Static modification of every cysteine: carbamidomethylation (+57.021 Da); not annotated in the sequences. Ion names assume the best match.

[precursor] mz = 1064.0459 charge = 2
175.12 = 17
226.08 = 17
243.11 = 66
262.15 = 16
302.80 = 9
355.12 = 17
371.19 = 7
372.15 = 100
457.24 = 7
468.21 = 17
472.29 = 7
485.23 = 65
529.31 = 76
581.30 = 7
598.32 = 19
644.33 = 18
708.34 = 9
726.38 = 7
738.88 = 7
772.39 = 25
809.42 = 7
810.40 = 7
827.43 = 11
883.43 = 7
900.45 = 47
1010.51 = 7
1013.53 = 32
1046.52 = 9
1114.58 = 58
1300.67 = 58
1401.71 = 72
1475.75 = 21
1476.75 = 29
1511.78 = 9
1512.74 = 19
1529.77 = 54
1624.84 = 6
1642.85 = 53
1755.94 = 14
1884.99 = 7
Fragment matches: {"y1 +R": 175.12, "y2 +S": 262.15, "y4 +PI": 472.29, "y5 +G": 529.31, "y6 +D": 644.33, "y7 +Q": 772.39, "y8 +Q": 900.45, "y9 +I": 1013.53, "y10 +T": 1114.58, "y11 +W": 1300.67, "y12 +T": 1401.71, "y13 +Q": 1529.77, "y14 +L": 1642.85, "y15 +I": 1755.94, "y16 +E": 1884.99, "b2 +NQ": 243.11, "b3 +E": 372.15, "b4 +I": 485.23, "b5 +L": 598.32, "b6 +Q": 726.38, "b7 +T": 827.43, "y8-NH3": 883.43, "y13-NH3": 1512.74, "y14-H2O": 1624.84, "b2-NH3": 226.08, "b3-NH3": 355.12, "b4-NH3": 468.21, "b5-NH3": 581.30, "b7-H2O": 809.42, "b7-NH3": 810.40, "a4": 457.24, "QEI internal": 371.19}
Suggested sequence: NQEILQTWTIQQDGPISR
Confidence: 99%
Matched intensity: 90%
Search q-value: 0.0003
Protein's organism: Mus musculus
Measured neutral mass: 2126.077 Da
Order taken from the database: N1-Q2, P15-I16

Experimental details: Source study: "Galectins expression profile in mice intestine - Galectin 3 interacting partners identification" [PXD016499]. The material is from Mus musculus. The sample: strain: C57BL/6; material: jejunum enterocytes. Proteins were digested with trypsin. The data were collected using HCD fragmentation.